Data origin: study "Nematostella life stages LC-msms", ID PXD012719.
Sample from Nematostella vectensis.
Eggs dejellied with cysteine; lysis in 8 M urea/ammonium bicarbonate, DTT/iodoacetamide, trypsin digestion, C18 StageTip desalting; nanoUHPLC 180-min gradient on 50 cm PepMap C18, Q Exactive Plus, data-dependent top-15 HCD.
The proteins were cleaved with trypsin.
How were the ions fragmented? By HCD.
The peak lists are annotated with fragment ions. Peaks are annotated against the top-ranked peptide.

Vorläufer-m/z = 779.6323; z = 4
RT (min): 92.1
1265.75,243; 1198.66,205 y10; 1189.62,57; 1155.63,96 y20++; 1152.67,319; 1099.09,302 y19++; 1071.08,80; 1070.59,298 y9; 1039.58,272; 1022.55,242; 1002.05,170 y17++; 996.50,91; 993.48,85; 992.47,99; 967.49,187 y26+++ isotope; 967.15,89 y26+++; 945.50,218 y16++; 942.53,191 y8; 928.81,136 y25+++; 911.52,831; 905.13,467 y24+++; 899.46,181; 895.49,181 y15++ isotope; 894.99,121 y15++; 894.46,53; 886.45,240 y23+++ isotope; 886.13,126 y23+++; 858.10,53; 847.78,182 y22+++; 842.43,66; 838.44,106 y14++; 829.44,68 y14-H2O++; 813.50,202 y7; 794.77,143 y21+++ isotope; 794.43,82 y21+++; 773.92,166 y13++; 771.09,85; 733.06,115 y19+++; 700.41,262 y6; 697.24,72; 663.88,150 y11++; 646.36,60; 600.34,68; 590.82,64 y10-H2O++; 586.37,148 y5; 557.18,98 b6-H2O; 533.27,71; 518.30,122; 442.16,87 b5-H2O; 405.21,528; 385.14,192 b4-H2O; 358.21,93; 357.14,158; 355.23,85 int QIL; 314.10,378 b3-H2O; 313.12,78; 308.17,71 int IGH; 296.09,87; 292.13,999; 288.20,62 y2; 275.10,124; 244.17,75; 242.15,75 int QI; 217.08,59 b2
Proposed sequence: ESDAGDC[Carbamidomethyl]AIGHLTLEGYKQQELNGQILR, 0.99
PTMs: carbamidomethylation on C7
Monoisotopic mass: 3114.5040 Da
Explained intensity: 52%
Source protein: Acid phosphatase (NEMVEDRAFT_v1g239170, A7RLP2)
Residues: 107-134
Precursor neutral mass: 3114.500 Da
Order not shown by the fragments: E1-S2, G10-H11, G16-Y17, G24-I26, L27-R28